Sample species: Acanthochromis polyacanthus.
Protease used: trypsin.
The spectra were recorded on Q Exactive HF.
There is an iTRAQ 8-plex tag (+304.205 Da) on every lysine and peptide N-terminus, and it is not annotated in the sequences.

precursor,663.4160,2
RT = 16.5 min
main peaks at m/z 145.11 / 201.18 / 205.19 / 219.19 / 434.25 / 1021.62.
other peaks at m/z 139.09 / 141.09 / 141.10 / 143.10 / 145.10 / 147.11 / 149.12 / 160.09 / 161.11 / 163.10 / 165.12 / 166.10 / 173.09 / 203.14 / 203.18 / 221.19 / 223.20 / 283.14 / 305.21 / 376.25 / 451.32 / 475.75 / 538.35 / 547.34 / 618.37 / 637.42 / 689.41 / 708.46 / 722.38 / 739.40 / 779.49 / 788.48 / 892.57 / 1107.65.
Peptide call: EIAAVSK
How sure: 99%
PTMs: only the fixed ones; Calculated monoisotopic mass: 1324.8176 Da; Precursor error: -0.1 ppm; Residues the ladder does not order: none
Peak identities: 451.32 = y1; 538.35 = y2; 637.42 = y3; 708.46 = y4; 779.49 = y5; 892.57 = y6; 434.25 = b1; 547.34 = b2; 618.37 = b3; 689.41 = b4; 788.48 = b5; 305.21 = whole tag